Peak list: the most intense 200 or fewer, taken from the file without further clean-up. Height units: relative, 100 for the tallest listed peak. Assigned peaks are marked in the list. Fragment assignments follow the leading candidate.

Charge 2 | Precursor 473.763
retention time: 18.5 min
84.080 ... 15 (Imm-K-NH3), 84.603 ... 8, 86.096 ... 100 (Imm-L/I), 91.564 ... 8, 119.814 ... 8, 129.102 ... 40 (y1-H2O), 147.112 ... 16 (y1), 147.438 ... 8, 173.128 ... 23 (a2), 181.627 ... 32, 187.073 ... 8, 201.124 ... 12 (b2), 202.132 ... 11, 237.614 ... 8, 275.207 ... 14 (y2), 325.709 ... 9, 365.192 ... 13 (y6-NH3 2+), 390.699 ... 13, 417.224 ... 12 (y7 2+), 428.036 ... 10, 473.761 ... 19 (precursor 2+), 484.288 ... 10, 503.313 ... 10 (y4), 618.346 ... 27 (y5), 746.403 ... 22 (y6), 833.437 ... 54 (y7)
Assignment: LSQDDLKK
How sure: confident
Competing matches: none close
Elemental formula: C40H71N11O15 | Bond coverage: 6 of 7 | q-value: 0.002 | Cleavage: one end was not made by the enzyme | Order not shown by the fragments: D5-L6

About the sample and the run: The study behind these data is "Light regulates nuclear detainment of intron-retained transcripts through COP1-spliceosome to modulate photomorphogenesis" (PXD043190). The sample was obtained from Arabidopsis thaliana. Recorded for this sample: genotype: DCS2 overexpression (YFP tag); treatment: immunoprecipitation bait DCS2 (YFP tag). Protein digestion was performed with trypsin. The mass spectrometer used was Orbitrap Fusion, with HCD as the fragmentation method.